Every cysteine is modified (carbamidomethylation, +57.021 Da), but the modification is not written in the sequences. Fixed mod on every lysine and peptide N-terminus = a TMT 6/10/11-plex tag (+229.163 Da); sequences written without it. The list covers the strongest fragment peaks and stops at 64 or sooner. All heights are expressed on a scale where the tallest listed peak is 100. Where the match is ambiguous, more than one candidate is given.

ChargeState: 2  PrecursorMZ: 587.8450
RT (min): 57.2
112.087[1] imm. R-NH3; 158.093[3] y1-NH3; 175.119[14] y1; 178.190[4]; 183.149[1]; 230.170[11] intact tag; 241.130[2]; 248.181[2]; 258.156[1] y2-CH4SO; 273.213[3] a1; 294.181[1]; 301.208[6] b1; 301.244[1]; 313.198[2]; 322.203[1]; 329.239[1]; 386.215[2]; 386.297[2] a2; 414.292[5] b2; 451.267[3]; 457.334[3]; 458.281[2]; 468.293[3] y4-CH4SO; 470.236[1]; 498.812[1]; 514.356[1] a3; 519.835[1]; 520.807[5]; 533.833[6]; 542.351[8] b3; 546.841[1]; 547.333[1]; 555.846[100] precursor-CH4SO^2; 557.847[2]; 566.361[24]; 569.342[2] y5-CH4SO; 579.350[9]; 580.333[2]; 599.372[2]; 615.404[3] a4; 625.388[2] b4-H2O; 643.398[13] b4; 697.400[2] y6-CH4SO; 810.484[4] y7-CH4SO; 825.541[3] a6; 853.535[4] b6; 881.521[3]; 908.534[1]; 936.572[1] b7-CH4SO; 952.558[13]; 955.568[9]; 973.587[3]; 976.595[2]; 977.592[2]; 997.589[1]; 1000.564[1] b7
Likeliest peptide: ALQTPLM[Oxidation]R, 0.99
Calculated mass: 1173.6743 Da; Error: +1.0 ppm; Cleavages seen: 6 of 7; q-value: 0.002; Protein: Malonyl-CoA decarboxylase, mitochondrial (MLYCD, O95822); Protein positions: 393-400; Residues the ladder does not order: P5-L6

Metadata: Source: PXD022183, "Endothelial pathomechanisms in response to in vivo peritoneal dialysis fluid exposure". Organism: Homo sapiens. The proteins were cleaved with trypsin. Acquisition details: instrument Q Exactive, fragmentation HCD.